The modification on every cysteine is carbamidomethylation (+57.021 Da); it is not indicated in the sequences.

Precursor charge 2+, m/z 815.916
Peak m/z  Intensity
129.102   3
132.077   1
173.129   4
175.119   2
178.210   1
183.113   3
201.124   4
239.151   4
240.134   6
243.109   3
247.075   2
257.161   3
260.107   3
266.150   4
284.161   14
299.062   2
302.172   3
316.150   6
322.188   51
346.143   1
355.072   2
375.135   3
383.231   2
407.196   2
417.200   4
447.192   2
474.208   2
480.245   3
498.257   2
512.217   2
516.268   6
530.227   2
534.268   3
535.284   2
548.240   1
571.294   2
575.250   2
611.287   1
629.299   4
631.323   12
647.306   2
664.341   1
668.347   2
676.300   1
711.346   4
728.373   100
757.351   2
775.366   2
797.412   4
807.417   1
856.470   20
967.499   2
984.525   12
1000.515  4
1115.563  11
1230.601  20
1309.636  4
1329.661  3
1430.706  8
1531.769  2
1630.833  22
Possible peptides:
- VTTVDMQKPPPDFR [99%]
Modifications: none
Elemental formula: C72H115N19O22S
Bond coverage: 12 of 13
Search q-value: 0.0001
Measured neutral mass: 1629.817 Da
Order not shown by the fragments: P11-D12
Fragment assignments: 728.373 = y6; 322.188 = y2; 1630.833 = precursor; 856.470 = y7; 1230.601 = y10; 284.161 = b3-H2O; 984.525 = y8; 631.323 = y5; 1115.563 = y9; 1430.706 = y12; 516.268 = b5; 316.150 = TVD internal; 1000.515 = b9; 201.124 = b2; 173.129 = a2; 417.200 = TTVD internal; 1309.636 = b12; 711.346 = y6-NH3; 629.299 = b6-H2O; 260.107 = MQ internal; 1329.661 = y11; 375.135 = DMQ internal; 257.161 = QK internal; 534.268 = y4; 183.113 = b2-H2O; 302.172 = b3; 757.351 = b7-H2O; 447.192 = TVDM internal; 498.257 = b5-H2O; 175.119 = y1; 407.196 = PPPD internal; 383.231 = b4-H2O; 1531.769 = y13; 775.366 = b7; 647.306 = b6; 247.075 = DM internal; 967.499 = y8-NH3; 346.143 = VDM internal

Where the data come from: Species listed for the study: Spodoptera frugiperda and Trichoplusia ni. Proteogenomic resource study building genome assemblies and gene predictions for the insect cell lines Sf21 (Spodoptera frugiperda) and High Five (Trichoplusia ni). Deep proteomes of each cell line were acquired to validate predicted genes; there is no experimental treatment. Sample details: strain: High Five; material: cells; extract: tryptic peptides, high pH reversed-phase prefractionated; method: MaxQuant Andromeda peak list, HCD FTMS. Proteolysis was carried out with trypsin. Multiply charged fragments may be listed at their singly charged m/z, since the data were charge-deconvoluted.